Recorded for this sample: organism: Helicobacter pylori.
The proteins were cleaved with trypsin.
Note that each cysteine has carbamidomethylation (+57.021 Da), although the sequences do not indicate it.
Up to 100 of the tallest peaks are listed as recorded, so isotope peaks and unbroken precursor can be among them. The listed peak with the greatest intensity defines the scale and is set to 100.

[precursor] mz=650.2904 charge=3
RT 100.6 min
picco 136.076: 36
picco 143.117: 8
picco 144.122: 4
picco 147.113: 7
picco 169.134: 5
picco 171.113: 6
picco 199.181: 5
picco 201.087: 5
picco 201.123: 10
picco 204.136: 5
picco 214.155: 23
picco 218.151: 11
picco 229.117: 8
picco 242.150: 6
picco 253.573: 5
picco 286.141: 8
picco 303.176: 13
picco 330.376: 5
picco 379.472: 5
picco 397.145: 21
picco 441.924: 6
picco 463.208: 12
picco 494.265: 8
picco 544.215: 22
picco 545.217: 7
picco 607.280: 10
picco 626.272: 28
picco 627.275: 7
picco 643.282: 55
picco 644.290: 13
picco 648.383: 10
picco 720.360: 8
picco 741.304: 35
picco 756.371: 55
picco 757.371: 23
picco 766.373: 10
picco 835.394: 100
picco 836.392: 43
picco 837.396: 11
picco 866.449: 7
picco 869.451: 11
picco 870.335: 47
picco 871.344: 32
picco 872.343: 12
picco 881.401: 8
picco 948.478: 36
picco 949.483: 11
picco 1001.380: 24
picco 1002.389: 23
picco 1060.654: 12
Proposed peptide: TREYGLDLMEDYCGAR
Estimated probability: 99%
Modified residues: only the fixed ones
Molecular formula: C81H125N23O29S2
Calculated mass: 1947.8455 Da
Precursor error: +2.0 ppm
Share of listed intensity explained: 60%
Protein match: NADH-quinone oxidoreductase subunit D (nuoD, O25853)
Protein positions: 150-165
Organism: Helicobacter pylori
Observed mass: 1947.849 Da
Fragment ions:
y3: 303.176
y4: 463.208
y5: 626.272
y6: 741.304
y7: 870.335
y8: 1001.380
b5: 607.280
b6: 720.360
b7: 835.394
b8: 948.478
internal GL-CO: 143.117
internal GL: 171.113
internal LD-CO: 201.123
internal LD: 229.117
internal GLD: 286.141
Imm-Y: 136.076
y5 isotope: 627.275
b7 isotope: 836.392
b7 2nd isotope: 837.396
y7 isotope: 871.344
y7 2nd isotope: 872.343
b8 isotope: 949.483
y8 isotope: 1002.389